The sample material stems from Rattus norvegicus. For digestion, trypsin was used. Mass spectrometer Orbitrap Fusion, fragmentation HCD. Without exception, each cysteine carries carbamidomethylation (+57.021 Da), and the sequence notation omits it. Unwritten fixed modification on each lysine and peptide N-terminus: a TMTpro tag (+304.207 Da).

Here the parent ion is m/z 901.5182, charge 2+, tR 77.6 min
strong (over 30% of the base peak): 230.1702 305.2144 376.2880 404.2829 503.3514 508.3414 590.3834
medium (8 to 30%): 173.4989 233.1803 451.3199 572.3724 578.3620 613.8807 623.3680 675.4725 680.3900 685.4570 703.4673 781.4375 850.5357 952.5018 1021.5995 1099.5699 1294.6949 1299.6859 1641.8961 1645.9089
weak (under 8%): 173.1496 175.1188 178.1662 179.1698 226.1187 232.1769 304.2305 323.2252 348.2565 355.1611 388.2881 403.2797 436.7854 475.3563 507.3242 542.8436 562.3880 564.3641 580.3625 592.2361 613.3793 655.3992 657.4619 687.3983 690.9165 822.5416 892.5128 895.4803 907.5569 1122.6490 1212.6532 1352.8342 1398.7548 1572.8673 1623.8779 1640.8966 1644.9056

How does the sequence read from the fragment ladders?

With a charge of 2+, the precursor at m/z 901.5182 amounts to 1801.022 Da as a neutral molecule.

y series from the C-terminal end, starting value H2O + H+ (19.018):
y1 451.3199: +432.3021 = K(+304.21)
y2 508.3414: +57.0215 = G
y3 623.3680: +115.0266 = D
y4 680.3900: +57.0220 = G
y5 781.4375: +101.0475 = T
y6 895.4803: +114.0428 = N
y7 952.5018: +57.0215 = G
y8 1099.5699: +147.0681 = F
y9 1212.6532: +113.0833 = L/I
y10 1299.6859: +87.0327 = S
y11 1398.7548: +99.0689 = V
Last y ion to whole peptide (MH+): 403.27 = V with the terminal +304.21

From a start of one proton (1.007), the b ions read from the N-terminal end:
b1 404.2829: +403.2756 = V with the terminal +304.21
b2 503.3514: +99.0685 = V
b3 590.3834: +87.0320 = S
b4 703.4673: +113.0839 = L/I
b5 850.5357: +147.0684 = F
b6 907.5569: +57.0212 = G
b7 1021.5995: +114.0426 = N
b8 1122.6490: +101.0495 = T
b10 1294.6949: +172.0459 = possibly D + G (order not shown)
What remains between the final b ion and the whole peptide (MH+, less water)? 489.32 = possibly G + K(+304.21) (order not shown)

We match the spectrum to VVSIFGNTGDGK, calculated mass 1801.023 Da. The steps do not tell L from I, so the letters chosen there are not shown by the ladders.

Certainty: very high, 99%
Assigned peaks:
- b1, 404.2829
- y2, 508.3414
- b3, 590.3834
- b2, 503.3514
- a1, 376.2880
- whole tag, 305.2144
- b4, 703.4673
- y7, 952.5018
- y8, 1099.5699
- y4, 680.3900
- y1, 451.3199
- b5, 850.5357
- b4-H2O, 685.4570
- y5, 781.4375
- b3-H2O, 572.3724
- a4, 675.4725
- y10, 1299.6859
- b10, 1294.6949
- y3, 623.3680
- b7, 1021.5995
- y11, 1398.7548
- y6, 895.4803
- b6, 907.5569
- a3, 562.3880
- a2, 475.3563
- b8, 1122.6490
- a5, 822.5416
- y9, 1212.6532
- p-H2O++, 892.5128